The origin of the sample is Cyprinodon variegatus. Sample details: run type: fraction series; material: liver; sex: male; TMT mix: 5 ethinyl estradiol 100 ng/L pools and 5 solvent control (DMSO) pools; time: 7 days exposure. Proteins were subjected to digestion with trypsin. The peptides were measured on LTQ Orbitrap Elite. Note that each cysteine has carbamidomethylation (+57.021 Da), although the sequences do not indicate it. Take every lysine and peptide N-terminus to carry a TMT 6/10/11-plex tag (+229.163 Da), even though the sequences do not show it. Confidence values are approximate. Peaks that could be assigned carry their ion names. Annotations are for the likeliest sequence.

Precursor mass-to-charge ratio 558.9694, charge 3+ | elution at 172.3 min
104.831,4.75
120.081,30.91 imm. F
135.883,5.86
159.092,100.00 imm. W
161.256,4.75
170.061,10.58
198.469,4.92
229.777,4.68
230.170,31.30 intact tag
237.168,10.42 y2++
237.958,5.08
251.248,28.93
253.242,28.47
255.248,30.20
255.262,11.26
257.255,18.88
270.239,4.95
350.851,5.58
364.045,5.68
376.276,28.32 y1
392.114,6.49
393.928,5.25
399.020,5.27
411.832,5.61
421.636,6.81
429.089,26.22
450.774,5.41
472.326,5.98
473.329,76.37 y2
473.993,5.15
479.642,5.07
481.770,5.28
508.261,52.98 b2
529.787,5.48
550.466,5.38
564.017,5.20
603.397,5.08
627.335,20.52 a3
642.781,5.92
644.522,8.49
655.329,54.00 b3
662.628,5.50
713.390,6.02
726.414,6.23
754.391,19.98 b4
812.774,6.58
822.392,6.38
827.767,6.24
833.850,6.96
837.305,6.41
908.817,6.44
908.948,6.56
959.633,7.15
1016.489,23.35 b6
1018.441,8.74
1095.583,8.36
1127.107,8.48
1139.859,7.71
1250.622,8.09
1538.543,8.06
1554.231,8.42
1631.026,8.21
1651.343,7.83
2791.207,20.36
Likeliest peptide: YDFVFDWPK
Conf.: 0.99
PTMs: only the fixed ones | Calculated monoisotopic mass: 1673.8859 Da | Matched intensity: 49% | Bonds covered: 6 of 8